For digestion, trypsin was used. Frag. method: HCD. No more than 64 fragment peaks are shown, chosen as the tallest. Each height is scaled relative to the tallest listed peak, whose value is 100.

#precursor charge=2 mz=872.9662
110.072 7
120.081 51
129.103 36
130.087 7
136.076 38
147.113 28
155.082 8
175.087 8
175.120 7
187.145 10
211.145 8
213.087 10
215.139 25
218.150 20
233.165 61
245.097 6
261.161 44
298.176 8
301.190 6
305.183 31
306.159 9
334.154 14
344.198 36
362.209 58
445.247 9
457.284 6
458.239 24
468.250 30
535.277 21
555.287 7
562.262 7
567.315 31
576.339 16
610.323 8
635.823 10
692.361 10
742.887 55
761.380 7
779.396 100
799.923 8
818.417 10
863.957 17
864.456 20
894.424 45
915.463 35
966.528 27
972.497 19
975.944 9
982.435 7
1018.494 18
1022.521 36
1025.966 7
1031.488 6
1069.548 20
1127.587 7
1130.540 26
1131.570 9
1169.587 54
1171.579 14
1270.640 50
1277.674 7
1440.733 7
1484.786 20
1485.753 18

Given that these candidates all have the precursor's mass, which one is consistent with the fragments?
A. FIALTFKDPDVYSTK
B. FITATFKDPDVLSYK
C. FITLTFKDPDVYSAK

C fits best.

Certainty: 0.99
Annotation: immonium F = 120.08; y1-H2O = 129.10; y1-NH3 = 130.09; immonium Y = 136.08; y1 = 147.11; int. IT-CO = 187.15; int. DP = 213.09; int. IT = 215.14; y2 = 218.15; a2 = 233.17; b2 = 261.16; y3 = 305.18; b3-H2O = 344.20; b3 = 362.21; b4-H2O = 457.28; y4 = 468.25; y5 = 567.32; b5 = 576.34; y11 2+ = 635.82; y12 2+ = 692.36; y13 2+ = 742.89; y7-H2O = 761.38; y7 = 779.40; p-H2O 2+ = 863.96; p-NH3 2+ = 864.46; y8 = 894.42; b8 = 966.53; y9 = 1022.52; y10 = 1169.59; y11 = 1270.64; b11 = 1277.67; b12 = 1440.73; y13 = 1484.79